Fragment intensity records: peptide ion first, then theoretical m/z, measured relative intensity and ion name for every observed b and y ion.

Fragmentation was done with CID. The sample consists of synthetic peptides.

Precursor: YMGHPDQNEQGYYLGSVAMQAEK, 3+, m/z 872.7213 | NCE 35
276.155 / 12 <y2+>
339.168 / 20 <y6++>
347.193 / 46 <y3+>
351.139 / 17 <b6++>
352.133 / 8 <b3+>
415.169 / 20 <b7++>
432.218 / 9 <y8++>
472.190 / 28 <b8++>
475.251 / 65 <y4+>
489.191 / 28 <b4+>
517.271 / 62 <y10++>
536.711 / 14 <b9++>
586.244 / 31 <b5+>
598.803 / 37 <y11++>
600.741 / 40 <b10++>
606.292 / 281 <y5+>
629.251 / 43 <b11++>
677.329 / 632 <y6+>
680.334 / 78 <y12++>
701.271 / 110 <b6+>
710.783 / 167 <b12++>
772.874 / 111 <y14++>
776.397 / 267 <y7+>
792.315 / 570 <b13++>
829.330 / 115 <b7+>
837.396 / 106 <y15++>
848.857 / 940 <b14++>
863.429 / 579 <y8+>
877.367 / 17 <b15++>
894.417 / 32 <y16++>
920.451 / 1000 <y9+>
943.373 / 62 <b8+>
958.446 / 53 <y17++>
970.418 / 383 <b17++>
1005.936 / 333 <b18++>
1033.535 / 406 <y10+>
1064.486 / 76 <y19++>
1071.456 / 126 <b19++>
1072.415 / 83 <b9+>
1135.486 / 147 <b20++>
1161.526 / 99 <y21++>
1171.004 / 250 <b21++>
1196.598 / 284 <y11+>
1200.474 / 48 <b10+>
1227.047 / 147 <y22++>
1235.526 / 246 <b22++>
1257.495 / 68 <b11+>
1359.661 / 29 <y12+>
1416.683 / 16 <y13+>
1420.559 / 63 <b12+>
1544.741 / 8 <y14+>
1583.622 / 16 <b13+>
1696.706 / 6 <b14+>

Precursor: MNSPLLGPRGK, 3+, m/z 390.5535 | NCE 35
102.571 / 1 <y2++>
147.113 / 7 <y1+>
204.134 / 2 <y2+>
229.148 / 56 <y4++>
246.091 / 107 <b2+>
257.658 / 23 <y5++>
314.200 / 16 <y6++>
333.123 / 33 <b3+>
360.235 / 15 <y3+>
370.742 / 23 <y7++>
419.269 / 195 <y8++>
430.175 / 4 <b4+>
457.288 / 21 <y4+>
462.785 / 750 <y9++>
483.763 / 7 <b9++>
514.310 / 44 <y5+>
519.806 / 1000 <y10++>
543.260 / 18 <b5+>
627.394 / 19 <y6+>
656.344 / 1 <b6+>
713.365 / 1 <b7+>
740.478 / 3 <y7+>
837.531 / 3 <y8+>
966.519 / 1 <b9+>
1038.605 / 1 <y10+>

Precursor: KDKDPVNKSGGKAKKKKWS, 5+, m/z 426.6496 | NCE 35
124.746 / 1 <b3+++>
163.089 / 1 <b4+++>
183.445 / 7 <y4+++>
186.616 / 11 <b3++>
195.439 / 11 <b5+++>
226.143 / 188 <y5+++>
228.462 / 13 <b6+++>
244.129 / 402 <b2+>
266.477 / 24 <b7+++>
268.841 / 10 <y6+++>
292.129 / 44 <y2+>
292.520 / 44 <y7+++>
292.656 / 44 <b5++>
309.175 / 17 <b8+++>
335.219 / 16 <y8+++>
338.186 / 8 <b9+++>
338.711 / 122 <y5++>
342.190 / 91 <b6++>
354.226 / 54 <y9+++>
372.224 / 67 <b3+>
373.233 / 55 <y10+++>
376.200 / 108 <b11+++>
399.211 / 76 <b7++>
402.244 / 534 <y11+++>
402.758 / 534 <y6++>
438.277 / 58 <y7++>
442.577 / 52 <b13+++>
444.942 / 38 <y12+++>
463.259 / 78 <b8++>
482.956 / 1000 <y13+++>
485.276 / 80 <b14+++>
487.251 / 406 <b4+>
515.979 / 248 <y14+++>
527.974 / 137 <b15+++>
530.835 / 99 <y9++>
535.285 / 286 <b10++>
559.346 / 125 <y10++>
570.672 / 37 <b16+++>
584.304 / 50 <b5+>
586.672 / 166 <y16+++>
602.862 / 147 <y11++>
613.371 / 19 <b17+++>
663.362 / 6 <b13++>
666.909 / 35 <y12++>
667.713 / 22 <y18+++>
675.397 / 5 <b18+++>
676.414 / 63 <y5+>
683.372 / 5 <b6+>
723.931 / 108 <y13++>
727.410 / 5 <b14++>
773.465 / 20 <y14++>
797.415 / 6 <b7+>
804.509 / 4 <y6+>
821.991 / 1 <y15++>
875.546 / 4 <y7+>
879.505 / 1 <y16++>
1003.641 / 1 <y8+>
1117.684 / 1 <y10+>
1204.716 / 1 <y11+>

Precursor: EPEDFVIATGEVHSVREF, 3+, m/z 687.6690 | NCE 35
226.119 / 1 <y3++>
227.103 / 5 <b2+>
295.129 / 3 <y2+>
356.145 / 2 <b3+>
387.698 / 16 <y6++>
437.233 / 12 <y7++>
451.230 / 16 <y3+>
471.172 / 2 <b4+>
501.754 / 48 <y8++>
530.265 / 148 <y9++>
550.298 / 8 <y4+>
580.788 / 218 <y10++>
616.307 / 477 <y11++>
637.330 / 27 <y5+>
672.849 / 574 <y12++>
712.838 / 2 <b13++>
717.309 / 3 <b6+>
722.383 / 1000 <y13++>
756.354 / 4 <b14++>
774.389 / 22 <y6+>
795.917 / 251 <y14++>
805.888 / 2 <b15++>
830.393 / 5 <b7+>
853.431 / 148 <y15++>
873.458 / 9 <y7+>
901.430 / 7 <b8+>
917.952 / 74 <y16++>
948.460 / 12 <b17++>
966.479 / 7 <y17++>
1002.478 / 4 <b9+>
1002.500 / 4 <y8+>
1059.499 / 5 <b10+>
1059.522 / 5 <y9+>
1160.569 / 2 <y10+>
1188.542 / 1 <b11+>
1231.607 / 2 <y11+>
1287.610 / 1 <b12+>
1344.691 / 1 <y12+>

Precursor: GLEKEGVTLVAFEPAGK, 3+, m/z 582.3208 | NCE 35
171.113 / 4 <b2+>
204.134 / 16 <y2+>
251.137 / 3 <y5++>
275.171 / 5 <y3+>
279.150 / 2 <b5++>
300.155 / 8 <b3+>
324.671 / 8 <y6++>
357.195 / 7 <b7++>
360.190 / 37 <y7++>
372.224 / 156 <y4+>
407.719 / 14 <b8++>
409.724 / 81 <y8++>
428.250 / 49 <b4+>
464.261 / 233 <b9++>
466.266 / 35 <y9++>
501.267 / 151 <y5+>
513.795 / 915 <b10++>
516.790 / 36 <y10++>
549.314 / 1000 <b11++>
557.293 / 25 <b5+>
566.324 / 31 <y11++>
594.835 / 1 <y12++>
614.314 / 17 <b6+>
622.848 / 158 <b12++>
648.335 / 804 <y6+>
659.356 / 8 <y13++>
687.369 / 279 <b13++>
713.383 / 57 <b7+>
719.372 / 670 <y7+>
723.404 / 12 <y14++>
735.896 / 11 <b14++>
771.414 / 105 <b15++>
787.925 / 36 <y15++>
799.925 / 34 <b16++>
814.430 / 54 <b8+>
818.441 / 141 <y8+>
927.515 / 182 <b9+>
931.525 / 7 <y9+>
1026.583 / 25 <b10+>
1097.620 / 12 <b11+>
1244.688 / 1 <b12+>
1373.731 / 2 <b13+>

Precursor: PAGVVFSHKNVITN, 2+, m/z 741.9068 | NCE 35
226.119 / 17 <b3+>
234.108 / 27 <y2+>
325.187 / 138 <b4+>
347.193 / 74 <y3+>
424.255 / 188 <b5+>
519.280 / 34 <b10++>
568.814 / 252 <b11++>
571.324 / 174 <b6+>
579.817 / 22 <y10++>
625.356 / 1000 <b12++>
658.356 / 224 <b7+>
675.880 / 595 <b13++>
688.399 / 104 <y6+>
693.380 / 208 <y13++>
795.415 / 153 <b8+>
825.458 / 120 <y7+>
912.490 / 104 <y8+>
923.510 / 98 <b9+>
1059.558 / 221 <y9+>
1136.621 / 177 <b11+>
1158.627 / 119 <y10+>
1249.705 / 286 <b12+>

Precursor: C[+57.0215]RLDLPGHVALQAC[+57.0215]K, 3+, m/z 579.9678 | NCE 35
189.594 / 7 <y3++>
273.129 / 25 <b4++>
307.143 / 88 <y2+>
310.165 / 43 <y5++>
317.139 / 38 <b2+>
378.181 / 70 <y3+>
378.197 / 70 <b6++>
395.218 / 48 <y7++>
430.223 / 68 <b3+>
463.747 / 290 <y8++>
475.237 / 1000 <b8++>
492.258 / 129 <y9++>
506.239 / 181 <y4+>
524.771 / 592 <b9++>
540.785 / 255 <y10++>
545.250 / 652 <b4+>
560.290 / 574 <b10++>
597.327 / 715 <y11++>
616.832 / 201 <b11++>
619.323 / 177 <y5+>
658.334 / 194 <b5+>
680.861 / 189 <b12++>
690.360 / 689 <y6+>
711.382 / 237 <y13++>
716.380 / 194 <b13++>
755.387 / 215 <b6+>
789.429 / 354 <y7+>
789.433 / 354 <y14++>
796.395 / 193 <b14++>
812.408 / 315 <b7+>
926.488 / 33 <y8+>
949.467 / 44 <b8+>
983.509 / 62 <y9+>
1048.536 / 13 <b9+>
1232.657 / 5 <b11+>

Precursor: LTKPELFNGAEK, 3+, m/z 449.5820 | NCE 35
147.113 / 18 <y1+>
172.121 / 2 <b3++>
174.100 / 1 <y3++>
202.611 / 5 <y4++>
215.139 / 101 <b2+>
220.647 / 2 <b4++>
259.632 / 42 <y5++>
276.155 / 23 <y2+>
285.168 / 11 <b5++>
333.166 / 123 <y6++>
341.710 / 103 <b6++>
343.234 / 20 <b3+>
347.193 / 14 <y3+>
389.708 / 44 <y7++>
404.214 / 193 <y4+>
415.245 / 112 <b7++>
440.287 / 154 <b4+>
454.230 / 12 <y8++>
472.266 / 35 <b8++>
502.756 / 80 <y9++>
518.257 / 417 <y5+>
536.295 / 8 <b10++>
566.803 / 796 <y10++>
569.329 / 83 <b5+>
600.817 / 23 <b11++>
617.327 / 1000 <y11++>
665.325 / 208 <y6+>
682.413 / 142 <b6+>
778.409 / 18 <y7+>
829.482 / 30 <b7+>
907.452 / 2 <y8+>
943.525 / 2 <b8+>
1004.505 / 67 <y9+>

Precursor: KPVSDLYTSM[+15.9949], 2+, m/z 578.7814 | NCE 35
166.053 / 311 <y1+>
226.155 / 50 <b2+>
253.085 / 445 <y2+>
264.145 / 11 <b5++>
325.223 / 152 <b3+>
354.133 / 422 <y3+>
402.219 / 29 <b7++>
412.255 / 172 <b4+>
517.196 / 367 <y4+>
527.282 / 162 <b5+>
630.280 / 76 <y5+>
640.366 / 455 <b6+>
745.307 / 50 <y6+>
803.430 / 922 <b7+>
832.339 / 113 <y7+>
904.477 / 862 <b8+>
931.408 / 59 <y8+>
991.509 / 1000 <b9+>
1028.460 / 8 <y9+>

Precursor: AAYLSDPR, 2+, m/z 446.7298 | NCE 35
143.081 / 42 <b2+>
175.119 / 9 <y1+>
272.172 / 1000 <y2+>
306.145 / 236 <b3+>
375.693 / 785 <y6++>
387.199 / 168 <y3+>
411.211 / 20 <y7++>
419.229 / 463 <b4+>
474.231 / 692 <y4+>
506.261 / 158 <b5+>
587.315 / 316 <y5+>
621.288 / 598 <b6+>
718.341 / 2 <b7+>
750.378 / 269 <y6+>
821.415 / 2 <y7+>